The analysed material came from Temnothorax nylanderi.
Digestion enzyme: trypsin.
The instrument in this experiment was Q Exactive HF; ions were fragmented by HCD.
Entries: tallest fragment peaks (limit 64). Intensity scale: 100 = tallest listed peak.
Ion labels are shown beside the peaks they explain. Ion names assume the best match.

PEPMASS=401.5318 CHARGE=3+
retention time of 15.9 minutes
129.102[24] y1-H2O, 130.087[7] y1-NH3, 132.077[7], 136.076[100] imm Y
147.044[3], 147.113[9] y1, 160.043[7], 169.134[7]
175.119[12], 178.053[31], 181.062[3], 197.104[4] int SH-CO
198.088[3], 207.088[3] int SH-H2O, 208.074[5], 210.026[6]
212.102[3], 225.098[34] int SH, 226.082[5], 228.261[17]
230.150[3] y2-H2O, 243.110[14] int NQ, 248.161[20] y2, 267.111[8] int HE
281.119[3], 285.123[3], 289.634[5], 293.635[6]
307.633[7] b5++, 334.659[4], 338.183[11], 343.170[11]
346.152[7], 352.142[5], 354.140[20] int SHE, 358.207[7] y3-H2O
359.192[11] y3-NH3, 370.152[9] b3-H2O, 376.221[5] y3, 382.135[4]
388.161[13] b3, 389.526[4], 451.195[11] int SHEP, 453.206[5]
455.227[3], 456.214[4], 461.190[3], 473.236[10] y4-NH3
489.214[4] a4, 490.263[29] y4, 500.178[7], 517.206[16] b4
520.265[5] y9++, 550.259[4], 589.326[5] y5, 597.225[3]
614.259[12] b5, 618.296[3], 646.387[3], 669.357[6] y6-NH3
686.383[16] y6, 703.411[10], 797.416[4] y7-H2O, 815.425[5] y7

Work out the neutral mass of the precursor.
By the relation M = (m/z − 1.00728) × 3, M is 1201.574 Da.

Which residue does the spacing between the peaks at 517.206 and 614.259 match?
The match is proline (P): gap 97.053, residue mass 97.053.

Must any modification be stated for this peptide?
The answer is no.

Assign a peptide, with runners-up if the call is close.
YSHEPVNQTK
Est. probability: 99%